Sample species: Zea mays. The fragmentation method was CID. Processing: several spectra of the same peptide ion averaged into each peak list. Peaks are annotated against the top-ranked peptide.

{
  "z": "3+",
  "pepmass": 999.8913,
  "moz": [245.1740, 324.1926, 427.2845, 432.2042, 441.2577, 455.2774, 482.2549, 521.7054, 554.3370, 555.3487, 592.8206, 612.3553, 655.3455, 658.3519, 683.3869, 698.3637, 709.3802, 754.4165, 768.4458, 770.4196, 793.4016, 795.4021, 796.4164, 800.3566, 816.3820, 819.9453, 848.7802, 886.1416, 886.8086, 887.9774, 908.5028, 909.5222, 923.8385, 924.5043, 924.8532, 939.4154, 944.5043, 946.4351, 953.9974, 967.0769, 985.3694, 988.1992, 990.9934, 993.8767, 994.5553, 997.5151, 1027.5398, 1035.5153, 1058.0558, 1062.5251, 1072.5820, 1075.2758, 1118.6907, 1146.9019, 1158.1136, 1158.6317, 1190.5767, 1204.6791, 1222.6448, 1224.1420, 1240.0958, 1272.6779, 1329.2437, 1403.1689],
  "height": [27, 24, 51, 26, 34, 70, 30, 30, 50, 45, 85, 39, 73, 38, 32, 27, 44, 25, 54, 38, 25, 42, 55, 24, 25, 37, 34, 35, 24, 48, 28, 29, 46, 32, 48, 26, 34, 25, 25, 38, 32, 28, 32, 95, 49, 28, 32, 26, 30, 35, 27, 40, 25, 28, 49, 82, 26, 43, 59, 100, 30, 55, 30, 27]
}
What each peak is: 324.1926 -> b3-H2O, 427.2845 -> a4, 455.2774 -> b4, 554.3370 -> b5, 592.8206 -> y9²⁺, 658.3519 -> y5, 683.3869 -> b6, 754.4165 -> b7, 795.4021 -> y6, 886.1416 -> y23³⁺, 887.9774 -> y15²⁺, 908.5028 -> y7, 923.8385 -> y24³⁺, 993.8767 -> precursor-H2O³⁺, 1158.1136 -> y20²⁺, 1158.6317 -> y20²⁺ iso1, 1222.6448 -> y21²⁺
Candidate peptides: {"EVILVEALNLEHVSPGIYILHC[Carbamidomethyl]LPLR": "90%"}
PTMs: carbamidomethylation on C22; Monoisotopic mass: 2996.6521 Da; Matched intensity: 34%; Order not fixed by the main ion series: E1-V2, L8-E11, H12-I17, Y18-I19, C22-R26